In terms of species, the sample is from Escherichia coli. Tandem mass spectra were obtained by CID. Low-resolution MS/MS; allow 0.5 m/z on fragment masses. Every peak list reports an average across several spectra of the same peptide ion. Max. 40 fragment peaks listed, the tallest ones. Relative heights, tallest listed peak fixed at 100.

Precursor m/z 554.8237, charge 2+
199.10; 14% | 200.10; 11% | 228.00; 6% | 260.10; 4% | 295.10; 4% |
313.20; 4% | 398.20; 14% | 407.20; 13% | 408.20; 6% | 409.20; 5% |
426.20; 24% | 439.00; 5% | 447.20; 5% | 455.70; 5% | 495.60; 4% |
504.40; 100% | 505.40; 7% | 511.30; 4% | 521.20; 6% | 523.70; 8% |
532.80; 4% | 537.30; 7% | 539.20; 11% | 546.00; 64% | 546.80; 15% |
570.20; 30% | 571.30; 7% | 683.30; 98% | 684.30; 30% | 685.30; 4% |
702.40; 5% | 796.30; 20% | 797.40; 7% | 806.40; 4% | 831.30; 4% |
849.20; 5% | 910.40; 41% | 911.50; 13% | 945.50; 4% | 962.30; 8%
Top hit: TPNILYFIK
Reliability: 99%
Also possible: none
Formula: C55H85N11O13
Calculated mass: 1107.6328 Da
Matched intensity: 78%
Bonds covered: 8 of 8
Protein: Glutamine-binding periplasmic protein (glnH, P0AEQ3)
Taxon: Escherichia coli
Residues whose order the peaks leave open: none
Annotated peaks:
199.10; 14% b2+ | 200.10; 11% ? | 228.00; 6% ? | 260.10; 4% y2+ | 295.10; 4% b3-H2O+ |
313.20; 4% ? | 398.20; 14% ? | 407.20; 13% y3+ | 408.20; 6% ? | 409.20; 5% ? |
426.20; 24% b4+ | 439.00; 5% ? | 447.20; 5% ? | 455.70; 5% y7++ | 495.60; 4% ? |
504.40; 100% y8++ | 505.40; 7% ? | 511.30; 4% a5+ | 521.20; 6% b5-H2O+ | 523.70; 8% ? |
532.80; 4% ? | 537.30; 7% ? | 539.20; 11% b5+ | 546.00; 64% parent-H2O++ | 546.80; 15% ? |
570.20; 30% y4+ | 571.30; 7% y4+ isotope | 683.30; 98% y5+ | 684.30; 30% ? | 685.30; 4% ? |
702.40; 5% b6+ | 796.30; 20% y6+ | 797.40; 7% y6+ isotope | 806.40; 4% ? | 831.30; 4% b7-H2O+ |
849.20; 5% b7+ | 910.40; 41% y7+ | 911.50; 13% y7+ isotope | 945.50; 4% b8-NH3+ | 962.30; 8% b8+